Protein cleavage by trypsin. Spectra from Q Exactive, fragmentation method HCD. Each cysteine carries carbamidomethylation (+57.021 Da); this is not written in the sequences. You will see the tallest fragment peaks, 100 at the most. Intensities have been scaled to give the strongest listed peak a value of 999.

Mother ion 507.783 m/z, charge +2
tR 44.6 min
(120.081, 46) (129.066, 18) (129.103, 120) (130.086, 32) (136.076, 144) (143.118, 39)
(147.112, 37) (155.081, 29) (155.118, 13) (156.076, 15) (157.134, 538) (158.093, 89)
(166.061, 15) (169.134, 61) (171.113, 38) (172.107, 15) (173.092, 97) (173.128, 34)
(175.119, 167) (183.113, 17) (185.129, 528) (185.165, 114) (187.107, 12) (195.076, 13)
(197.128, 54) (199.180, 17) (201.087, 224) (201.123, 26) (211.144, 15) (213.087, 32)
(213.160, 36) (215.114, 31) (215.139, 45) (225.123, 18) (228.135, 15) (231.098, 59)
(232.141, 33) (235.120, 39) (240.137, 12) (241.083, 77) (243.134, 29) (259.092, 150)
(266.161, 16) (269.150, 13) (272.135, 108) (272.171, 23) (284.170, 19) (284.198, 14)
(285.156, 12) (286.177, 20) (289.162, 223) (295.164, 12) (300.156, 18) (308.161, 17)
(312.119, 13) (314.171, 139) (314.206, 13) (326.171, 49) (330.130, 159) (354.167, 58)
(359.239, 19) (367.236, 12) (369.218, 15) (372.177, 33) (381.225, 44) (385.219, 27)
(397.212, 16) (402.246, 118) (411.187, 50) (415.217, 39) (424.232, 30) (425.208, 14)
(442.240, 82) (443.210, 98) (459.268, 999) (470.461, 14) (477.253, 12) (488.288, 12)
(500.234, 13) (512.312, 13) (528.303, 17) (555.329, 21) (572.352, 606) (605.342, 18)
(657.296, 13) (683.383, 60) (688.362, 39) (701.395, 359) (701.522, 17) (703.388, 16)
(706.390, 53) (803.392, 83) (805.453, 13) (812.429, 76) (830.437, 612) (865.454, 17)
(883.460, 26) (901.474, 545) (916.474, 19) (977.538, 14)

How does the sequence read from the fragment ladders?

Precursor m/z = 507.783, charge = 2+, neutral mass = 1013.551 Da.

The y ladder begins at 19.018 (water plus a proton) and is read from the C-terminus:
y1 175.119: +156.101 = R
y2 232.141: +57.022 = G
y3 289.162: +57.021 = G
y4 402.246: +113.084 = L/I
y5 459.268: +57.022 = G
y6 572.352: +113.084 = L/I
y7 701.395: +129.043 = E
y8 830.437: +129.042 = E
y9 901.474: +71.037 = A
Subtracting the last y ion from MH+: 113.08 = L/I

The b ions, taken from the N-terminus, build up from a proton (1.007):
b2 185.129: +184.122 = a gap that could be A + L/I
b3 314.171: +129.042 = E
b4 443.210: +129.039 = E

The peptide that matches is IAEEIGLGGR, with a calculated mass of 1013.551 Da. Telling L from I takes more than these masses.

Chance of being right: 99%
Fragment ions:
y1+ 175.119
y2+ 232.141
y3+ 289.162
y4+ 402.246
y5+ 459.268
y6+ 572.352
y7+ 701.395
y8+ 830.437
y9+ 901.474
b2+ 185.129
b3+ 314.171
b4+ 443.210
y1-NH3+ 158.093
y2-NH3+ 215.114
y3-NH3+ 272.135
y4-NH3+ 385.219
y5-NH3+ 442.240
y6-NH3+ 555.329
y7-H2O+ 683.383
y8-H2O+ 812.429
y9-H2O+ 883.460
a2+ 157.134
a3+ 286.177
a4+ 415.217
int IG-CO 143.118
int IG 171.113
int AE-CO 173.092
int AE 201.087
int EI-CO 215.139
int EI-H2O 225.123
int GLG 228.135
int EE-CO 231.098
int EE-H2O 241.083
int EI 243.134
int EE 259.092
int IGL 284.198
int GLGG 285.156
int EIG 300.156
int AEE-H2O 312.119
int AEE 330.130
int EEI-H2O 354.167
int EEI 372.177